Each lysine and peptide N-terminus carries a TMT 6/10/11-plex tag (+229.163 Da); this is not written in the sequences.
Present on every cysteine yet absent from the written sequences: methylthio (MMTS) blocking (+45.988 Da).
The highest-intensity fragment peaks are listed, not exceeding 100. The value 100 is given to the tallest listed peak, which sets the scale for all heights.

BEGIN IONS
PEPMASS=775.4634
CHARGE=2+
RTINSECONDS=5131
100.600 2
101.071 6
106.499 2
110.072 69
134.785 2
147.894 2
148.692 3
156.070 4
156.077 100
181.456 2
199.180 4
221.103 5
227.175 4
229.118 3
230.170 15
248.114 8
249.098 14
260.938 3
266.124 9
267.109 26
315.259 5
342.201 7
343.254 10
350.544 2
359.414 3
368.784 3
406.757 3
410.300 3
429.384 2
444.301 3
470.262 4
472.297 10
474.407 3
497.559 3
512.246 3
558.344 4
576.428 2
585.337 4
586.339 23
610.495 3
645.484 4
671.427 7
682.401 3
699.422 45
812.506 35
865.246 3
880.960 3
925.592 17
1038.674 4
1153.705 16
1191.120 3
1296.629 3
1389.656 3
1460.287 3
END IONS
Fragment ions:
- y1 +H, 156.077
- y4 +DLQ, 512.246
- b1 +L, 343.254
- b2 +E, 472.297
- b3 +N, 586.339
- b4 +L, 699.422
- b5 +L, 812.506
- b6 +L, 925.592
- b7 +L, 1038.674
- b8 +D, 1153.705
- y2-H2O, 266.124
- y2-NH3, 267.109
- b4-NH3, 682.401
- a1, 315.259
- a2, 444.301
- a3, 558.344
- a4, 671.427
- internal LL-CO, 199.180
- internal LL, 227.175
- internal LD, 229.118
- internal LLD, 342.201
- internal ENLL, 470.262
- imm(Q), 101.071
- imm(H), 110.072
- cleaved tag, 230.170
Match: LENLLLLDLQH
Estimated probability: 99%
Modified residues: only the fixed ones; Chemical formula: C68[13C]4H121N16[15N]O20; Mass error: +2.8 ppm; Intensity explained: 81%; Bond coverage: 9 of 10; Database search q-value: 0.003; Protein: Proline and arginine rich end leucine rich repeat protein (PRELP, G1SXR1); Residues: 192-202; Protein's organism: Oryctolagus cuniculus; Precursor neutral mass: 1548.912 Da; Residues whose order the peaks leave open: L9-Q10

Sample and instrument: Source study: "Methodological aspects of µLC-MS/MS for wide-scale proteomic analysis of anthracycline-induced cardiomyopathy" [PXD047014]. Material from Oryctolagus cuniculus was analysed. The sample: strain: New Zealand White; material: left ventricular myocardium; tmt channels: daunorubicin-treated and saline control, 3 animals each. For digestion, trypsin was used. Tandem mass spectra were obtained on Q Exactive by means of HCD fragmentation.